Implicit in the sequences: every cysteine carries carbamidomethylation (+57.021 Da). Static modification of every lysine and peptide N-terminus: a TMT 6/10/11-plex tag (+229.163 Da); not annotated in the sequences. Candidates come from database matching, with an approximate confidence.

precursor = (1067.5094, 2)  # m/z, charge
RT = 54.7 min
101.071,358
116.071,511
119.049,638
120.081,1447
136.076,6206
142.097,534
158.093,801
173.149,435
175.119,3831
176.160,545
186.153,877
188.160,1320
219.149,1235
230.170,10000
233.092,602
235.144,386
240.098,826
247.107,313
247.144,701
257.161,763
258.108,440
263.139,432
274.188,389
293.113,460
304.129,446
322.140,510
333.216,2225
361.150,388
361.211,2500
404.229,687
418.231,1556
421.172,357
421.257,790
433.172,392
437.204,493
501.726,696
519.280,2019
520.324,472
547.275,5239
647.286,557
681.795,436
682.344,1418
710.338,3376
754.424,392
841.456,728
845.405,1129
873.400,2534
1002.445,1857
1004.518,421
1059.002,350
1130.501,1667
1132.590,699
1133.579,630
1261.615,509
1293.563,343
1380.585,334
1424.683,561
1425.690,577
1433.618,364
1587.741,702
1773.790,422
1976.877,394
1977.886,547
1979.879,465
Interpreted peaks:
175.119,y1 +R
274.188,y2 +V
421.257,y3 +F
520.324,y4 +V
754.424,y6 +AY
841.456,y7 +S
1004.518,y8 +Y
1261.615,y10 +EQ
1424.683,y11 +Y
1587.741,y12 +Y
361.211,b1 +M
418.231,b2 +G
547.275,b3 +E
710.338,b4 +Y
873.400,b5 +Y
1002.445,b6 +E
1130.501,b7 +Q
1293.563,b8 +Y
1380.585,b9 +S
158.093,y1-NH3
257.161,y2-NH3
404.229,y3-NH3
1433.618,b10-H2O
333.216,a1
519.280,a3
682.344,a4
845.405,a5
1059.002,precursor-NH3^2
219.149,internal-VF-CO
235.144,internal-YV-CO
240.098,internal-EQ-H2O
247.144,internal-VF
258.108,internal-EQ
263.139,internal-YV
293.113,internal-EY
304.129,internal-YSA-H2O
322.140,internal-YSA
421.172,internal-YEQ
101.071,imm. Q
120.081,imm. F
136.076,imm. Y
230.170,intact tag
1425.690,y11 13C
Ranking:
1. MGEYYEQYSAYVFVR - 99%
PTMs: only the fixed ones
Elemental formula: C97[13C]4H141N20[15N]O28S
Monoisotopic mass: 2133.0080 Da
Bond coverage: 13 of 14
From protein: Myomesin-1 (Myom1, Q62234)
Residues: 466-480
Protein's organism: Mus musculus
Measured neutral mass: 2133.004 Da
Residues the ladder does not order: A10-Y11

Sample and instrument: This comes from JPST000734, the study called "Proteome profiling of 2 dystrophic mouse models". The analysed material came from Mus musculus. Sample details: strain: C57BL/6 background; material: tibialis anterior muscle; health: mixed: healthy and Duchenne muscular dystrophy models; multiplexed genotypes: wild type, mdx, mdx52 (3 mice each); fraction: IEF fraction 50. Digest: trypsin. Note that the data were acquired on Q Exactive with HCD fragmentation.